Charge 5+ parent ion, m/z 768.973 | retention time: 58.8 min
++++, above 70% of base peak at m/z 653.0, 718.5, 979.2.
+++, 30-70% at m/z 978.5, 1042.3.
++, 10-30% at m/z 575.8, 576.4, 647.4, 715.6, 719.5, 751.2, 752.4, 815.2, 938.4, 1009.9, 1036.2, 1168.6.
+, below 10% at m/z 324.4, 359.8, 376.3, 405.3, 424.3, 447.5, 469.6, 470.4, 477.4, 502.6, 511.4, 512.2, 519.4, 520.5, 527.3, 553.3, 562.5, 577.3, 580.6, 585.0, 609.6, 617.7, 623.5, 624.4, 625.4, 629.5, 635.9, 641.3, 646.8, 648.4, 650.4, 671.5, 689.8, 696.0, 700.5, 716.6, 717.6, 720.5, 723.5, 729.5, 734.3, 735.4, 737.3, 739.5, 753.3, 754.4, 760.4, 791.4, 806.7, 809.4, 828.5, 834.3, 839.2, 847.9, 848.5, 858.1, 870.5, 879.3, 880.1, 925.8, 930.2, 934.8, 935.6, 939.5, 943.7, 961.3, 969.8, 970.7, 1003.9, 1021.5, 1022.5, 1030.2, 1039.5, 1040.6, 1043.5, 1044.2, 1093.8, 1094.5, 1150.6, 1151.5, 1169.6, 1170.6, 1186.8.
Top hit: [TMTpro]-AAEAAPPTQEAQGETEPTEQAPDALEQAADTSRR, 0.99
PTMs: a TMTpro tag on the N-terminus | Formula: C152[13C]7H255N45[15N]2O63 | Monoisotopic mass: 3839.8370 Da | Bonds covered: 10 of 33 | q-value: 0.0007 | Neutral mass: 3839.829 Da
Assigned peaks: 359.8 b5^2+, 447.5 b2, 576.4 b3, 577.3 b3 isotope, 647.4 b4, 648.4 b4 isotope, 653.0 y18^3+, 715.6 y13^2+, 718.5 b5, 719.5 b5 isotope, 751.2 y14^2+, 815.2 y15^2+ or b6, 930.2 y17^2+, 969.8 y18-H2O^2+, 978.5 y18^2+, 1009.9 y28^3+, 1042.3 b18^2+ or y29^3+, 1093.8 y20^2+

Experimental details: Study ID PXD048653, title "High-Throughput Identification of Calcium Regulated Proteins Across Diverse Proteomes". This sample is of Homo sapiens origin. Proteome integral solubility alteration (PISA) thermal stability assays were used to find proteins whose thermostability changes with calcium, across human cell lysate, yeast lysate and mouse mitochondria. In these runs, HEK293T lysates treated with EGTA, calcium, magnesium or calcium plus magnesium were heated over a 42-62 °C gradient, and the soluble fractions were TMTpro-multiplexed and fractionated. Recorded for this sample: strain: HEK293T; material: cell lysate, soluble fraction after heating; treatment: thermal gradient 42-62 °C (PISA); fraction: 2. Protease: trypsin. Fragmentation: CID; instrument: Orbitrap Eclipse. Fragment m/z values are accurate only to about 0.5.